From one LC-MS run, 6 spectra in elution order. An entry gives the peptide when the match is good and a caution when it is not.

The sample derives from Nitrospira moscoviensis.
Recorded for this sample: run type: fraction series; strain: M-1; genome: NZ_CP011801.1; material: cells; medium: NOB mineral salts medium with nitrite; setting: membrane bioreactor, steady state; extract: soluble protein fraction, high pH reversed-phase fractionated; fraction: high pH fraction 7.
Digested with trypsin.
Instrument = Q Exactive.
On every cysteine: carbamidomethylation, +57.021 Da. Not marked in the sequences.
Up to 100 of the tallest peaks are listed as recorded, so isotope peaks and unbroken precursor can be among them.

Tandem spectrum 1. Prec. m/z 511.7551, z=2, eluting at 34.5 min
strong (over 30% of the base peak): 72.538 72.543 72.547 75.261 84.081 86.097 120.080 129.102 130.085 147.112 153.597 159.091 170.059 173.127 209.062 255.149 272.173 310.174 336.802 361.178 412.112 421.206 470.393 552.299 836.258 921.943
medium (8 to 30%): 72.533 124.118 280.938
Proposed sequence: no confident match

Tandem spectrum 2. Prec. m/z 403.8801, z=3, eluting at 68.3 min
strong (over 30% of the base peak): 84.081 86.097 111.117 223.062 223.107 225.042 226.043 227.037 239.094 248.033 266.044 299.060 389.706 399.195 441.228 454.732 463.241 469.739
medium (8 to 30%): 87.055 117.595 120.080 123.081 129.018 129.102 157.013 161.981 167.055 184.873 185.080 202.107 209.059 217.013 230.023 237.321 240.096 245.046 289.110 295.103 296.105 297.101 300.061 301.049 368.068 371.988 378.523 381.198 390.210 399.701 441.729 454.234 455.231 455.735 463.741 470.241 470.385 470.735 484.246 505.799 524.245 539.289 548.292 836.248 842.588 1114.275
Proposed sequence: not identified

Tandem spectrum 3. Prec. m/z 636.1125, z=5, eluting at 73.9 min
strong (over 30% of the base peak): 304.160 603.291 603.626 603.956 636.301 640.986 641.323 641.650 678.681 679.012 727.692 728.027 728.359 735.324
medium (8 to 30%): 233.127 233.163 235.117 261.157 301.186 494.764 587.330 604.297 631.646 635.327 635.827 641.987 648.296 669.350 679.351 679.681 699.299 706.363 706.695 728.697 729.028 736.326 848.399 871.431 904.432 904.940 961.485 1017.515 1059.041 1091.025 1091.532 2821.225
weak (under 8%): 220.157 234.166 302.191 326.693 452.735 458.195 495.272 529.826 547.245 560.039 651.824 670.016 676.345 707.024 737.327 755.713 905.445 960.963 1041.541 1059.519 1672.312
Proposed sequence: none found

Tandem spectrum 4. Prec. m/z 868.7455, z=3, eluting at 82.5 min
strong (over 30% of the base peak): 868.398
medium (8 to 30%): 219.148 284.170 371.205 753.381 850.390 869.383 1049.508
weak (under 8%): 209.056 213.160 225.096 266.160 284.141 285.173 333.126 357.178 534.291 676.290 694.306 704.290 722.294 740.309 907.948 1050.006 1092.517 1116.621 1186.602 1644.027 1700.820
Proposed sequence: unknown

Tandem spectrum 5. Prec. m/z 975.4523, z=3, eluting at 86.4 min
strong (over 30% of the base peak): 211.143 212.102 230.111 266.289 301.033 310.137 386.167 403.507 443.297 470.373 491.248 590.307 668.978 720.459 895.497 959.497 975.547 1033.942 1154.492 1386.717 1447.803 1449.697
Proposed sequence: none found

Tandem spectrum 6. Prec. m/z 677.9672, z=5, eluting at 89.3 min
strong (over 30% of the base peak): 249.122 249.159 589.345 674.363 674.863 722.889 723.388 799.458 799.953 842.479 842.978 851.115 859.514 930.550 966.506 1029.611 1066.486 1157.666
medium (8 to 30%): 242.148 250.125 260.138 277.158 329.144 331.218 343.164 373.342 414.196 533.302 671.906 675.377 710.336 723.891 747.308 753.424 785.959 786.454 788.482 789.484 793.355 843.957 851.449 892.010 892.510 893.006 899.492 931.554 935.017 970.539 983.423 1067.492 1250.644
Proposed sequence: none found